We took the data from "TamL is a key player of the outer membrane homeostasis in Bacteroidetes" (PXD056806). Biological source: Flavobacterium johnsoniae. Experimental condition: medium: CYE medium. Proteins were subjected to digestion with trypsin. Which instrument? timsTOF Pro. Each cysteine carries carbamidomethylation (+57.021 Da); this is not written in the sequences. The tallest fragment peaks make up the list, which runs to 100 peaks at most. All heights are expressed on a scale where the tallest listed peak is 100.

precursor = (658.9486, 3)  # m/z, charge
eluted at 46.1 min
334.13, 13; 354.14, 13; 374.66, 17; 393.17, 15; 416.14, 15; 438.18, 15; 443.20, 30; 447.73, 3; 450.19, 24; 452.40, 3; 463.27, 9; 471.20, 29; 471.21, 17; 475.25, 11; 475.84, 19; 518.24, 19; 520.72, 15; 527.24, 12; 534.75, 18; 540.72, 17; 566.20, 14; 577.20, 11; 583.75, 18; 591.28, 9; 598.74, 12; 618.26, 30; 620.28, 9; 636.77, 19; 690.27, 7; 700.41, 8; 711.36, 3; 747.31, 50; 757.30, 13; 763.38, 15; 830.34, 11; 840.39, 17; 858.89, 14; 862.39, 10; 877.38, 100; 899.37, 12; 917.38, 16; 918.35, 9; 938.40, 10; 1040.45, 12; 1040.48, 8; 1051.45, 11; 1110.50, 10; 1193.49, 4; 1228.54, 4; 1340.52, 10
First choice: HDAFFETSYDGNESVEK
Confidence in the match: 0.90
Mods: none
Formula: C86H119N21O33
Monoisotopic mass: 1973.8279 Da
Precursor mass error: -2.0 ppm
Intensity explained: 43%
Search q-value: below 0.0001
From protein: Glutamine synthetase (SAMN05444388_10593, A0A1M5NQH1)
Measured neutral mass: 1973.824 Da
Residues whose order the peaks leave open: H1-F4, T7-S8, D10-E13, S14-K17
Explained peaks: y8 (877.38), y9 (1040.45), y9^2+ (520.72), y11 (1228.54), b4 (471.20), b5 (618.26), b6 (747.31), b13^2+ (757.30), b7-H2O (830.34), b8-H2O (917.38), b9-H2O^2+ (540.72), a4 (443.20), int(DGNE) (416.14)